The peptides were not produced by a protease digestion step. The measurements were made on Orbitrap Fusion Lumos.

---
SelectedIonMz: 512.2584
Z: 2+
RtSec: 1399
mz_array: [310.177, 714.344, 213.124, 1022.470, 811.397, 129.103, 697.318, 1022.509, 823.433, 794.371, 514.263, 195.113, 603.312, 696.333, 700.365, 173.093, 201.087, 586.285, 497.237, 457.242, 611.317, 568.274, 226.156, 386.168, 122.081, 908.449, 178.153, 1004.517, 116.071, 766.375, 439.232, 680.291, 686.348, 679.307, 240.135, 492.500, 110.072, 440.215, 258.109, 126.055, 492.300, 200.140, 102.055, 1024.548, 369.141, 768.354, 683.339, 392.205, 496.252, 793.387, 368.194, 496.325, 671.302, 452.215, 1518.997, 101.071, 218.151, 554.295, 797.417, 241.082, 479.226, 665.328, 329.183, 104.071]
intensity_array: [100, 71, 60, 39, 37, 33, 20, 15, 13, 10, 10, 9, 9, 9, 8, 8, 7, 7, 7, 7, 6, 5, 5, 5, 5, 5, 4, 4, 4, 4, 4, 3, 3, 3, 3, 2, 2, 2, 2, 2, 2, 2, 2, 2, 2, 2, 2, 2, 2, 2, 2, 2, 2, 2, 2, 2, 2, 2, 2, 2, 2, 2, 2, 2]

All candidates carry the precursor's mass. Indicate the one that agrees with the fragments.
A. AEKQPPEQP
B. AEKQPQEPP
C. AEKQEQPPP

The answer is C. Matching the b and y ions to the spectrum gives 7 for A, 9 for B and 11 for C.

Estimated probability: 0.99
Peak assignments:
101.071: imm(Q)
102.055: imm(E)
116.071: y1
173.093: a2
195.113: y2-18
201.087: b2
213.124: y2
258.109: internal QE
310.177: y3
329.183: b3
386.168: internal QEQ
439.232: b4-18
440.215: b4-17
452.215: internal EQPP
457.242: b4
514.263: internal KQEQ
568.274: b5-18
586.285: b5
686.348: a6
696.333: b6-18
697.318: b6-17
714.344: b6
793.387: b7-18
794.371: b7-17
811.397: b7
823.433: y7
908.449: b8